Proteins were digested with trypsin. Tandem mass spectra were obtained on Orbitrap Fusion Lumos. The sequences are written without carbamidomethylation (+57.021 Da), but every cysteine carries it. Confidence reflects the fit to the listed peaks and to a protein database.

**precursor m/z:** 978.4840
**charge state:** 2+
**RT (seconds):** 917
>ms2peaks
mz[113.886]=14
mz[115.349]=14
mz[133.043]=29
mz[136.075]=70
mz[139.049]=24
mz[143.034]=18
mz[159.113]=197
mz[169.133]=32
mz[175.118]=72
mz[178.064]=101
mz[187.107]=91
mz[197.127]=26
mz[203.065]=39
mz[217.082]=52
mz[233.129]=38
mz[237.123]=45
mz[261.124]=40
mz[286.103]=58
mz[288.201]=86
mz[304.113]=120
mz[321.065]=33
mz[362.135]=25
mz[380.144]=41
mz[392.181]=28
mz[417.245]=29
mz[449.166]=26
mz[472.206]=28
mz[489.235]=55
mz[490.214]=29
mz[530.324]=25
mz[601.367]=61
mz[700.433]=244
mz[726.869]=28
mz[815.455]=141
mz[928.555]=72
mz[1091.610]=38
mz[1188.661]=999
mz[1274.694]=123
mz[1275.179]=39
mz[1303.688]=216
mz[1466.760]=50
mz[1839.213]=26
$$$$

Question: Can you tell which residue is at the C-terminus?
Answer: Arginine, written R.

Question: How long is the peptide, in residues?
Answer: Peptide length = 17 residues.

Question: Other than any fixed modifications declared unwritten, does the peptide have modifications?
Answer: No reportable modification.

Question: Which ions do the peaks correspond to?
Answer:
| m/z | ion |
|---|---|
| 175.118 | y1 |
| 288.201 | y2 |
| 417.245 | y3 |
| 530.324 | y4 |
| 601.367 | y5 |
| 700.433 | y6 |
| 815.455 | y7 |
| 928.555 | y8 |
| 1091.610 | y9 |
| 1188.661 | y10 |
| 1303.688 | y11 |
| 1466.760 | y12 |
| 187.107 | b2 |
| 490.214 | b5 |
| 472.206 | b5-18 |
| 159.113 | a2 |
| 203.065 | int. SD |
| 217.082 | int. DT |
| 233.129 | int. PY-28 |
| 261.124 | int. PY |
| 286.103 | int. SDT-18 |
| 304.113 | int. SDT |
| 362.135 | int. DTY-18 |
| 380.144 | int. DTY |
| 392.181 | int. YLD |
| 489.235 | int. DPYL |
| 136.075 | immonium Y |

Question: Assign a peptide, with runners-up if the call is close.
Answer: SVSDTYDPYLDVALEIR, probability 99%